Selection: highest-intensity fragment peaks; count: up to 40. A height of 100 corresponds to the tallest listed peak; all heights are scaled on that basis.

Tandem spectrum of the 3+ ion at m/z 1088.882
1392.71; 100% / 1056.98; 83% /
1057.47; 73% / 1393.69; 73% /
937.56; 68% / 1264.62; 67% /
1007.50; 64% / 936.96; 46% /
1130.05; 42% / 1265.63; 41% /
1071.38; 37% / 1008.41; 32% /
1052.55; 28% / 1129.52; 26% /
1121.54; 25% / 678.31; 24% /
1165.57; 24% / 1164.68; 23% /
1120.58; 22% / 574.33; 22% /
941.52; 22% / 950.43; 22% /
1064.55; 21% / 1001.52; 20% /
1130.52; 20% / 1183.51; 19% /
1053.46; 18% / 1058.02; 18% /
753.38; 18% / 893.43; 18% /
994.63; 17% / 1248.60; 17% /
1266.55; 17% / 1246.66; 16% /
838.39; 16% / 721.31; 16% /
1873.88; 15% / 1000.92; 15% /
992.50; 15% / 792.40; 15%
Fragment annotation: 574.33 (y_5), 721.31 (y_6 +M[Oxidation]), 792.40 (y_7 +A), 893.43 (y_8 +T), 950.43 (y_9 +G), 1007.50 (y_10 +G), 1120.58 (y_11 +L), 1248.60 (y_12 +Q), 936.96 (y_18^2), 1000.92 (y_19^2 +Q), 1064.55 (b_8), 1264.62 (b_10 +TV), 1392.71 (b_11 +Q), 1130.05 (b_19^2), 1246.66 (b_10-18), 992.50 (y_19-17^2 or y_19-18^2), 1165.57 (b_9 or y_22^2), 1008.41 (y_10 iso1), 1265.63 (b_10 iso1), 1393.69 (b_11 iso1)
First choice: [TMTpro]-GAASEQSETVQPGDEILQLGGTAM[Oxidation]QGLTR, highly likely, 90%
PTMs: a TMTpro tag on the N-terminus and oxidation on M24
Formula: C129[13C]7H227N37[15N]2O51S
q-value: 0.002
Source protein: Pro-interleukin-16 (IL16, Q14005)
Residues: 1269-1297
Organism: Homo sapiens
Measured neutral mass: 3263.624 Da
Order not fixed by the main ion series: G1-E8, T9-V10, P12-L17, Q25-R29

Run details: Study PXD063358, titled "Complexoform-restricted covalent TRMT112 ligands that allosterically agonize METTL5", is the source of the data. The biological material was derived from Homo sapiens. Sample conditions: strain: Ramos; material: cells; extract: streptavidin enrichment of probe-labelled proteins (protein-directed ABPP); method: TMT multiplex, MS3, Orbitrap; multiplexed conditions: DMSO or competitors FWG-1A, FWG-1B, FWG-2A, FWG-2B (50 µM, 3 h) followed by alkyne probes FWG-3A, FWG-3B, FWG-4A, FWG-4B (10 µM, 1 h); fraction: 05. Protease: trypsin. Acquired with CID fragmentation. Expect fragment mass errors of up to 0.5 m/z.